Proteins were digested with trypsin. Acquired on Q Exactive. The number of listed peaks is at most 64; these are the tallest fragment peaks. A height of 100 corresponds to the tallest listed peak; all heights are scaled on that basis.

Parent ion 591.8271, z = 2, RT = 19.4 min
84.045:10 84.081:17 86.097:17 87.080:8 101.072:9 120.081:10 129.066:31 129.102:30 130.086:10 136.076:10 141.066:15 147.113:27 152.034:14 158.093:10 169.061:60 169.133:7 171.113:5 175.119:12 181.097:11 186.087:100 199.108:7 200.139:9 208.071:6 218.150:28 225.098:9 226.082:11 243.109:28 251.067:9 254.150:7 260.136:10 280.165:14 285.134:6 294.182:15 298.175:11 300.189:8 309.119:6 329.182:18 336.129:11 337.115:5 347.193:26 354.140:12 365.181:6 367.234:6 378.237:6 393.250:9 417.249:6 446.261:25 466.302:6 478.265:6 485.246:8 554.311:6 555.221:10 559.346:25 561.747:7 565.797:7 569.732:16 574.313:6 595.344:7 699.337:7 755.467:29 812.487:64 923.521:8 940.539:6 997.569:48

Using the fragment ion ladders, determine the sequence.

The neutral mass of the precursor (m/z 591.8271, 2+) is 1181.640 Da.

Beginning at water plus a proton (19.018), read the y ions from the C-terminus:
y1 147.113: +128.095 = K
y2 218.150: +71.037 = A
y3 347.193: +129.043 = E
y4 446.261: +99.068 = V
y5 559.346: +113.085 = L/I
y7 755.467: +196.121 = a gap (could be P + V, in either order)
y8 812.487: +57.020 = G
y9 940.539: +128.052 = Q
y10 997.569: +57.030 = G
Delta (MH+ - last y): 185.08 = a gap (could be A + N, or G + Q, in either order)

b series | from N-terminus | start H+ (1.007):
b2 186.087: +185.080 = a gap (could be A + N, or G + Q, in either order)
b3 243.109: +57.022 = G

So far the sequence reads [gap 185.080]GQG[gap 196.121]LVEAK, with masses in place of the unread parts. I and L are not distinguished.

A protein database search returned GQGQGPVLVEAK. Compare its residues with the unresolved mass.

- GQ: calculated 185.080, observed 185.080
- PV: calculated 196.121, observed 196.121
The whole peptide comes to 1181.640 Da, against 1181.640 measured.

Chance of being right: 99%
Assignments: y1 = 147.113 | y2 = 218.150 | y3 = 347.193 | y4 = 446.261 | y5 = 559.346 | y7 = 755.467 | y7++ = 378.237 | y8 = 812.487 | y9 = 940.539 | y10 = 997.569 | b2 = 186.087 | b3 = 243.109 | y1-H2O = 129.102 | y1-NH3 = 130.086 | y2-H2O = 200.139 | y3-H2O = 329.182 | y9-NH3 = 923.521 | y11-H2O++ = 554.311 | b2-NH3 = 169.061 | b3-H2O = 225.098 | b3-NH3 = 226.082 | b4-NH3 = 354.140 | a2 = 158.093 | int GPV = 254.150 | int GPVL = 367.234 | immonium E-H2O = 84.045 | immonium K-NH3 = 84.081 | immonium L/I = 86.097 | immonium Q = 101.072